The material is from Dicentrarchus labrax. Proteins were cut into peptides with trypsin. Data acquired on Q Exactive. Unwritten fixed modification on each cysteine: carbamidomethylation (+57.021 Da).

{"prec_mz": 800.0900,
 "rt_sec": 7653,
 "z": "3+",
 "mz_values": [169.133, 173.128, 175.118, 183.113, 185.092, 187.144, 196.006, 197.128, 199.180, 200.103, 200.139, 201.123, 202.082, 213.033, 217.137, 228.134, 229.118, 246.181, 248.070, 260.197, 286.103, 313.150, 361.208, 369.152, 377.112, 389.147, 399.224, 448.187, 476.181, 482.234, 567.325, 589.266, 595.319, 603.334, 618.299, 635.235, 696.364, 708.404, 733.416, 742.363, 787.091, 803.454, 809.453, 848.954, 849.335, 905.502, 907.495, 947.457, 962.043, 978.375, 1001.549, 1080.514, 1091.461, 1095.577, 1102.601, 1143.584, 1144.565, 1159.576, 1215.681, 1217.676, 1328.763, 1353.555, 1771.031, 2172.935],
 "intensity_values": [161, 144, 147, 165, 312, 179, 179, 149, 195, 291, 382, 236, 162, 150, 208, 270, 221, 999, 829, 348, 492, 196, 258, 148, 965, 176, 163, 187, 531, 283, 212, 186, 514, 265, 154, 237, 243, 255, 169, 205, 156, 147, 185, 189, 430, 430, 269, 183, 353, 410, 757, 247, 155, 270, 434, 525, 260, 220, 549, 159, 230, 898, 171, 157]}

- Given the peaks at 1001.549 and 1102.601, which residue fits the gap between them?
  The peaks are 101.052 apart, matching threonine (T) with residue mass 101.048.

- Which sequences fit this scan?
  SCEVIIGSSHILTPTSLLDDIK
Estimated probability: 99%

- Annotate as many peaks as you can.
  377.112: b3 | 248.070: b2 | 1001.549: y9 | 1215.681: y11 | 476.181: b4 | 1102.601: y10 | 905.502: y17++ | 962.043: y18++ | 260.197: y2 | 603.334: y5 | 1328.763: y12 | 848.954: y16++ | 448.187: a4 | 589.266: b5 | 389.147: internal CEV | 733.416: y13++ | 399.224: internal PTSL | 369.152: internal GSSH | 803.454: y7